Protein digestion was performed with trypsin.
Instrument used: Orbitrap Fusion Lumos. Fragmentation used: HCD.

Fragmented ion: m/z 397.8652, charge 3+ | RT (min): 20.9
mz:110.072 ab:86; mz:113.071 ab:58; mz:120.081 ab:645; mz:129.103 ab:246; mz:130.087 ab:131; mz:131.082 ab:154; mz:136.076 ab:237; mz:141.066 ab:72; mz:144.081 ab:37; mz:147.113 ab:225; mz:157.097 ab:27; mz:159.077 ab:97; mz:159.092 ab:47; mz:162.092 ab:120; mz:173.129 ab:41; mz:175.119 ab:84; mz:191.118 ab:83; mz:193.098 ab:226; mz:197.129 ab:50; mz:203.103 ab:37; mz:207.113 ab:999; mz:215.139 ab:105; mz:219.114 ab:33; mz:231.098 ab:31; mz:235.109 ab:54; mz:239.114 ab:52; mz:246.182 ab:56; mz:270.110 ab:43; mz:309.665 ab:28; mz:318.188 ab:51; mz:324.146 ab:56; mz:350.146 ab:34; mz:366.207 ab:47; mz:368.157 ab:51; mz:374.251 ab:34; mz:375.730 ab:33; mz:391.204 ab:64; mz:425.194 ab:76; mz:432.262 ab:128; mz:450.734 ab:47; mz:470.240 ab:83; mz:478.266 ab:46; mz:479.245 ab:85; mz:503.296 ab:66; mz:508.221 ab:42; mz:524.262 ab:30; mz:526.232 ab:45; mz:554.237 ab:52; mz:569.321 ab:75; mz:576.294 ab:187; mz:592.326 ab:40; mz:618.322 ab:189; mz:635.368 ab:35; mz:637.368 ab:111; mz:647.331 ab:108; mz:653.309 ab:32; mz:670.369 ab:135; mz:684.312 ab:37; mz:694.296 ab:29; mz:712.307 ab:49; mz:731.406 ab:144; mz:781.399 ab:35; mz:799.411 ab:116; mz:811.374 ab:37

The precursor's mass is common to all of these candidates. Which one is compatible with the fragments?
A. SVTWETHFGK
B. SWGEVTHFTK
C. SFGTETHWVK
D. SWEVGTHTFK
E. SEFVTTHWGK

The peptide is SFGTETHWVK (C).

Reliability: 99%
Fragment matches:
147.113: y1+
246.182: y2+
432.262: y3+
569.321: y4+
670.369: y5+
799.411: y6+
450.734: y7++
479.245: y8++
235.109: b2+
129.103: y1-H2O+
130.087: y1-NH3+
781.399: y6-H2O+
391.204: y6-H2O++
470.240: y8-H2O++
207.113: a2+
131.082: internal GT-CO
141.066: internal GT-H2O
159.077: internal GT
203.103: internal TE-CO
231.098: internal TE
239.114: internal TH
324.146: internal HW
350.146: internal ETH-H2O
368.157: internal ETH
425.194: internal THW
524.262: internal THWV
554.237: internal ETHW
110.072: Imm-H
120.081: Imm-F
159.092: Imm-W
Apparently also in the isolation window: GYEIIDEAKR (3+, m/z 398.54): y1+ 175.119, y3+ 374.251, y4+ 503.296, y5+ 618.322, y6+ 731.406